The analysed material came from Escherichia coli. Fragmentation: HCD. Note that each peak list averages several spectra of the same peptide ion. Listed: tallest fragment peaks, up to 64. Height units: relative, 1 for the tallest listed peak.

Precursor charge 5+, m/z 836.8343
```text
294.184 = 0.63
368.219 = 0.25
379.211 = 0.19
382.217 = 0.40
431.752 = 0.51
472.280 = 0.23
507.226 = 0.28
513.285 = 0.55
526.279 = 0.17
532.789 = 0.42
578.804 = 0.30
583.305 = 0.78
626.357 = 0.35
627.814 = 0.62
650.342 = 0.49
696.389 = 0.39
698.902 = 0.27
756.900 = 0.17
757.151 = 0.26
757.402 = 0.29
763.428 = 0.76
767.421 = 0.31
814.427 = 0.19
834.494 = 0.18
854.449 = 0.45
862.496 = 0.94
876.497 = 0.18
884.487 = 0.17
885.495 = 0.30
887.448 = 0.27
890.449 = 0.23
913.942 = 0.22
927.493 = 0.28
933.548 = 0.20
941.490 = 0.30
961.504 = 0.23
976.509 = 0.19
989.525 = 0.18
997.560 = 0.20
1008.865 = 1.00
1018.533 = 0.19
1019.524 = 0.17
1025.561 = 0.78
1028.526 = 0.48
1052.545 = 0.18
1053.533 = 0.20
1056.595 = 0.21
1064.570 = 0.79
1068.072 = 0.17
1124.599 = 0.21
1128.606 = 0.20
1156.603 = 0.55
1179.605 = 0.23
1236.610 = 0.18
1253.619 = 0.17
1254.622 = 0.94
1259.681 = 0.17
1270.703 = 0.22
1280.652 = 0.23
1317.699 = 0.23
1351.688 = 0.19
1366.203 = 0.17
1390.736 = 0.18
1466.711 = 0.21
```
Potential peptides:
  NRPPQGLVYMPFFDAAQLVNKLTLDATDPLSKETDFK - firm, 99%
PTMs: none; Monoisotopic mass: 4179.1351 Da; Matched intensity: 52%; Order not shown by the fragments: N1-G6, F13-D14, A15-L18, N20-L24, P29-D35, F36-K37
Explained peaks: 294.184 y(2); 382.217 b(7)^2+; 431.752 b(8)^2+; 507.226 int PFFD; 513.285 b(9)^2+; 532.789 y(9)^2+; 578.804 b(10)^2+; 650.342 b(6); 763.428 b(7); 834.494 a(8); 862.496 b(8); 927.493 y(25)^3+; 976.509 y(26)^3+; 997.560 a(9); 1008.865 y(27)^3+; 1018.533 y(18)^2+; 1025.561 b(9); 1052.545 y(28)^3+; 1064.570 y(9); 1068.072 y(19)^2+; 1128.606 a(10); 1156.603 b(10); 1179.605 y(10); 1259.681 y(23)^2+; 1280.652 y(11); 1351.688 y(12); 1390.736 y(25)^2+; 1466.711 y(13)